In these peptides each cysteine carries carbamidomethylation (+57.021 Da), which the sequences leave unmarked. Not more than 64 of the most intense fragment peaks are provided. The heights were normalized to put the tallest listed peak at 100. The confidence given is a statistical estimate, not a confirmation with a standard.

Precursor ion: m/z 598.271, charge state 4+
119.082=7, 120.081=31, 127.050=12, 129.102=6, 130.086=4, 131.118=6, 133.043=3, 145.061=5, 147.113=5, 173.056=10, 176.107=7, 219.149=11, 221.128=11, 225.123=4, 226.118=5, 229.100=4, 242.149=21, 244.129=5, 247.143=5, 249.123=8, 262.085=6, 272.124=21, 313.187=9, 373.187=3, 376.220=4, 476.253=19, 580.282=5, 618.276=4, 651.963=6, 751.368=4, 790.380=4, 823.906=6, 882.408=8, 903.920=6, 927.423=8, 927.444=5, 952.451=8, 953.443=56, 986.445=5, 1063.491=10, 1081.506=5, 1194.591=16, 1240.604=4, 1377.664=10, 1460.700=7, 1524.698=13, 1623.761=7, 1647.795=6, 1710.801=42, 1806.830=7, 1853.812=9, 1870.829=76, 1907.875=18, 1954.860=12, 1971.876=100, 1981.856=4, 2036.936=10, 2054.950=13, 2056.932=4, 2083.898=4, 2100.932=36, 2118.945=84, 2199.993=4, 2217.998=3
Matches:
1) GDVFTCSVM(ox)HEALHNHYTQK - almost certain, 99%
Mods: oxidation on M9
Calculated monoisotopic mass: 2389.0580 Da
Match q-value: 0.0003
Assignments:
immonium F 120.081
y1-H2O 129.102
y1-NH3 130.086
immonium C(cam) 133.043
a2 145.061
y1 147.113
b2 173.056
int(VF-CO) 219.149
int(FT-CO) 221.128
y5 3+ 226.118
a3 244.129
int(VF) 247.143
int(FT) 249.123
int(TC) 262.085
b3 272.124
y3 376.220
y6 790.380
y7 927.444
y16 2+ 986.445
y10 1240.604
y11 1377.664
y12-CH4SO 1460.700
y12 1524.698
y13 1623.761
y14 1710.801
y15-CH4SO 1806.830
y15-NH3 1853.812
y15 1870.829
y16-CH4SO 1907.875
y16-NH3 1954.860
y16 1971.876
y17-CH4SO 2054.950
y17-H2O 2100.932
y17 2118.945
y18-H2O 2199.993
y18 2217.998

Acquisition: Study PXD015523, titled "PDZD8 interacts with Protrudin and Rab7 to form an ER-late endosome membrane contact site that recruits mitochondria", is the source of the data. Sample origin: Homo sapiens. The sample: strain: HCT116; material: cells; treatment: DSP crosslinking; extract: immunoprecipitation, on-bead tryptic digest. Protein digestion was performed with trypsin. The mass spectrometer was Q Exactive Plus. The software merged each recognised isotope cluster into one peak at charge 1.